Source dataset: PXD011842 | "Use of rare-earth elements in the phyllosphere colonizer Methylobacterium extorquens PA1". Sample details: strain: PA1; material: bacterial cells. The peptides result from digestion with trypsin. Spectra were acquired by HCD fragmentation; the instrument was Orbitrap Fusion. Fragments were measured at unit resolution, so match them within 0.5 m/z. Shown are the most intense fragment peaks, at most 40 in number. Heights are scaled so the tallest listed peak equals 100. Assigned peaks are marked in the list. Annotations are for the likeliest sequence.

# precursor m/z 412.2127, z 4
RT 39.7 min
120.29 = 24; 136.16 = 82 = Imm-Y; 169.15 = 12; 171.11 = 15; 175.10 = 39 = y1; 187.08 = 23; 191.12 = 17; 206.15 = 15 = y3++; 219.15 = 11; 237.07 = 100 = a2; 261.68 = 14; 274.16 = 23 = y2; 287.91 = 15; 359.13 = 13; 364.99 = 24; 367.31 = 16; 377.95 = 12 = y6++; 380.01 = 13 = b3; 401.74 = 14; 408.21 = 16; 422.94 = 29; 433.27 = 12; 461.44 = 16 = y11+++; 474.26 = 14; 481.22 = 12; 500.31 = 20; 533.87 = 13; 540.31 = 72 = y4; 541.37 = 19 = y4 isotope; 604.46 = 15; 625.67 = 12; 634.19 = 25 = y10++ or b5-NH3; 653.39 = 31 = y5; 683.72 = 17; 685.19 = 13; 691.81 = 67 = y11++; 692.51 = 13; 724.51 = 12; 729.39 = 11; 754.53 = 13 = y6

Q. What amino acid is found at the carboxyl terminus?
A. Arginine, R.

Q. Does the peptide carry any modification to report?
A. Modifications to report: none.

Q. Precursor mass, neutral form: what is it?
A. With 1.00728 as the proton mass, (m/z − 1.00728) × 4 = 1644.822 Da.

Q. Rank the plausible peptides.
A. {"TYDDRLQTLEHVR": "very high, 99%"}

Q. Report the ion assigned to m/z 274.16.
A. What appears at m/z 274.16 is y2, namely the last 2 residues (VR), charge 1+.